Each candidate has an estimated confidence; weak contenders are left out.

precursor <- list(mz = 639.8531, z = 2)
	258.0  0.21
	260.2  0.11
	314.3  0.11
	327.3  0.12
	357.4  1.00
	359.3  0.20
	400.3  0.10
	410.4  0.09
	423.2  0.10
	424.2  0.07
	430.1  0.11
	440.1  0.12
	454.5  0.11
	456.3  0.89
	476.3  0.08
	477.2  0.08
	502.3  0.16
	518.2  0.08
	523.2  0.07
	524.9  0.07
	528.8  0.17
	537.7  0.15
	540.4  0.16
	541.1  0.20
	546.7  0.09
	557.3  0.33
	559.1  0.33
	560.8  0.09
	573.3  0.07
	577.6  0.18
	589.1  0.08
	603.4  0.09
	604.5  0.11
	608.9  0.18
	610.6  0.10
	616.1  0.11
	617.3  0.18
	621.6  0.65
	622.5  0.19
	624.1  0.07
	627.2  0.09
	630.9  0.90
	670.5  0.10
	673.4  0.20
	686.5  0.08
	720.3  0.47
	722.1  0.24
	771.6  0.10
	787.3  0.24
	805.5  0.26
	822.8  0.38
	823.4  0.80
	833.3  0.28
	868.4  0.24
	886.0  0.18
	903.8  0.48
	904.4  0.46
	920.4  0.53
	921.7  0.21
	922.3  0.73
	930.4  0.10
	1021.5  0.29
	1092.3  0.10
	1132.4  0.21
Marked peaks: {"y2 +IK": 260.2, "y3 +P": 357.4, "y4 +V": 456.3, "y5 +T": 557.3, "y6 +Y": 720.3, "y7 +L": 833.3, "y8 +S": 920.4, "y9 +T": 1021.5, "y10 +A": 1092.3, "y10^2": 546.7, "b3 +DAA": 258.0, "b4 +T": 359.3, "b6 +SL": 559.1, "b7 +Y": 722.1, "b8 +T": 823.4, "b9 +V": 922.3, "b11 +PI": 1132.4, "y11-H2O^2": 573.3, "b6-H2O": 541.1, "b9-H2O": 904.4, "parent-H2O^2": 630.9}
Possible peptides:
#1 DAATSLYTVPIK - confident, 99%
Modified residues: none; Theoretical neutral mass: 1277.6867 Da; Bond coverage: 10 of 11; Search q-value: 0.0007

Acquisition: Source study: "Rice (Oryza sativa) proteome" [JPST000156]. Species: Oryza sativa. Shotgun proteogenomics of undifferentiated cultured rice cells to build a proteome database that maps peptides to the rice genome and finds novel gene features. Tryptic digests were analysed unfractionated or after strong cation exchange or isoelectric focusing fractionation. Sample details: material: undifferentiated cultured cells; extract: tryptic digest; fraction: SCX flow-through. Peptides were produced with trypsin as the protease. Which instrument and fragmentation? LTQ Orbitrap and CID. Fragment masses are of low resolution, good to about 0.5 m/z.